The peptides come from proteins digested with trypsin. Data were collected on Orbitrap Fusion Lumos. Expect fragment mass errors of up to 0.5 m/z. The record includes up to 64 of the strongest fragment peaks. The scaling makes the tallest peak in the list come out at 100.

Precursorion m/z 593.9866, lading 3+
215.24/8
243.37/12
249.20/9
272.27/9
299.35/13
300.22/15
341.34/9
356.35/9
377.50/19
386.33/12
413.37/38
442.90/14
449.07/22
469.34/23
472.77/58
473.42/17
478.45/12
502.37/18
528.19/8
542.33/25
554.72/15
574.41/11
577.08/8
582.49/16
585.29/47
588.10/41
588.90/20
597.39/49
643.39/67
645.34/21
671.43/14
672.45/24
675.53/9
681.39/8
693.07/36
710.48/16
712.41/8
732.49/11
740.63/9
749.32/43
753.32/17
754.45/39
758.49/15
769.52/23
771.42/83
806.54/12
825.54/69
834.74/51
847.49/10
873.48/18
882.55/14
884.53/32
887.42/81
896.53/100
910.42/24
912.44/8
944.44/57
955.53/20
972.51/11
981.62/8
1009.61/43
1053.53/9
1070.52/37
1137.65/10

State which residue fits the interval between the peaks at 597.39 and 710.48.
The gap is 113.09, which matches leucine or isoleucine (L/I), residue mass 113.08.

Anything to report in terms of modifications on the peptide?
No reportable modification.

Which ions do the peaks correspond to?
y4 (542.33), y5 (643.39), y6 (771.42), y6(2+) (386.33), y7 (884.53), y7(2+) (442.90), y8 (955.53), y8(2+) (478.45), y9 (1070.52), b3 (341.34), b4 (469.34), b5 (597.39), b5(2+) (299.35), b6 (710.48), b7 (825.54), b8 (896.53), b8(2+) (449.07), b9 (1009.61), b10 (1137.65), y9-NH3 (1053.53), b12-H2O(2+) (675.53), y3 or b7(2+) (413.37), b13(2+) or y6-H2O (753.32), parent-H2O(3+) (588.10)

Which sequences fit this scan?
RLAQQLDALQTEHTR
Probability correct: 0.99

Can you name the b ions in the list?
b3, b4, b5, b6, b7, b8, b9 and b10.